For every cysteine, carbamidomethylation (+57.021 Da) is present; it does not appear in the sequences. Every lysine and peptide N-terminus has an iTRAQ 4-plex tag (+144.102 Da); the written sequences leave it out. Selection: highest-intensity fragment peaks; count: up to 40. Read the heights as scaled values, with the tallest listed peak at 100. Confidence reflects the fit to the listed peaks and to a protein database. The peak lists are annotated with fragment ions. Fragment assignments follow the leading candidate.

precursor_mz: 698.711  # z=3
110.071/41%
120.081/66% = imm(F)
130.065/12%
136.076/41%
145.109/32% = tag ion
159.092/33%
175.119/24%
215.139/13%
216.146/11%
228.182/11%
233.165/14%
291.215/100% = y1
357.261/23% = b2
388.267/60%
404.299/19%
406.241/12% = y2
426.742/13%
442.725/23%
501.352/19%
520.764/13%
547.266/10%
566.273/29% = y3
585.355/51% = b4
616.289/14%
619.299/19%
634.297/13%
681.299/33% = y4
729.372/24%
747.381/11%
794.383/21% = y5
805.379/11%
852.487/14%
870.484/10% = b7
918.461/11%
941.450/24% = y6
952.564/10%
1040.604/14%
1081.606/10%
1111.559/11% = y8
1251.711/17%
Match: VLPMPTSIGIFLDCDK
Reliability: very high
Modified residues: only the fixed ones
Elemental formula: C89[13C]6H156N20[15N]2O26S2
Matched intensity: 44%
Backbone bonds with an ion: 10 of 15
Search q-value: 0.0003
From protein: E3 ubiquitin-protein ligase Trim36 (Trim36, Q80WG7)
Measured neutral mass: 2093.111 Da
Order not shown by the fragments: V1-L2, P3-M4, P5-S7, G9-I10

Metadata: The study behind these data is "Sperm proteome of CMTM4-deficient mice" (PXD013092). Derived from Mus musculus. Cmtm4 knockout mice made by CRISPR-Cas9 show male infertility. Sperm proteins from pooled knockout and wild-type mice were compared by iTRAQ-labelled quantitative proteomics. Digestion protease: trypsin. For these measurements the instrument was Q Exactive.